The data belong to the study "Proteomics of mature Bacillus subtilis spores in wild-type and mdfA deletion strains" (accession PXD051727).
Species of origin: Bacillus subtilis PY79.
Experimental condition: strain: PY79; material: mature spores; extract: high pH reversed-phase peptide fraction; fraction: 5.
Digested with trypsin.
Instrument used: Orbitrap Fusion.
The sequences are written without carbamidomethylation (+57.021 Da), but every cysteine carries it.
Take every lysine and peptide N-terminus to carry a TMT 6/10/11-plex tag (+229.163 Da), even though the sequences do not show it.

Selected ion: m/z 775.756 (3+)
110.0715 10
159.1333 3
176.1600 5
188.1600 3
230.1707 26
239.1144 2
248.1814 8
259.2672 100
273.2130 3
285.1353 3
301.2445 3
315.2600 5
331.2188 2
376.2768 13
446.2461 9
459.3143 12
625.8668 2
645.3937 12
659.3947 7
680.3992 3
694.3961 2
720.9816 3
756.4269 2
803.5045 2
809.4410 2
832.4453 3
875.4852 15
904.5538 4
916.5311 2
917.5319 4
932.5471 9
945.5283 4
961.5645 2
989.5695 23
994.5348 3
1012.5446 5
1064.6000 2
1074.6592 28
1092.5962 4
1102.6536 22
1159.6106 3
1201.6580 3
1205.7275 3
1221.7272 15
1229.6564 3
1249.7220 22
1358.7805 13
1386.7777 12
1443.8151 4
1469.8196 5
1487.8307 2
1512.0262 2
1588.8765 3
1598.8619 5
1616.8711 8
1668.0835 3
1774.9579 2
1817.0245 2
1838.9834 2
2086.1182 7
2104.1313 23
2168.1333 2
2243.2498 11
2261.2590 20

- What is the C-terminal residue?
  Lysine, symbol K.

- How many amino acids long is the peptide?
  It has 13 residues.

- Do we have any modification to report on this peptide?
  Reportable modification: yes; oxidation on M12.

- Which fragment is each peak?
  1074.6592 → a6
230.1707 → whole tag
989.5695 → b5
1102.6536 → b6
1249.7220 → b7
1221.7272 → a7
875.4852 → y5-64
376.2768 → y1
1358.7805 → a8
459.3143 → y2-64
645.3937 → y3-64
1386.7777 → b8
110.0715 → Imm-H
446.2461 → b2
932.5471 → b4
1616.8711 → b10
1469.8196 → b9-18
1012.5446 → y6-64
1598.8619 → b10-18
904.5538 → a4
1159.6106 → y7-64
1588.8765 → a10
803.5045 → b3
1487.8307 → b9
331.2188 → b1

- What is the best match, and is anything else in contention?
  #1 TDKEGIFHTEWM(ox)K (prob. 99%)

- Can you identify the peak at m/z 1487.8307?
  The identity of the m/z 1487.8307 peak is b9: the first 9 residues (TDKEGIFHT), charge 1+.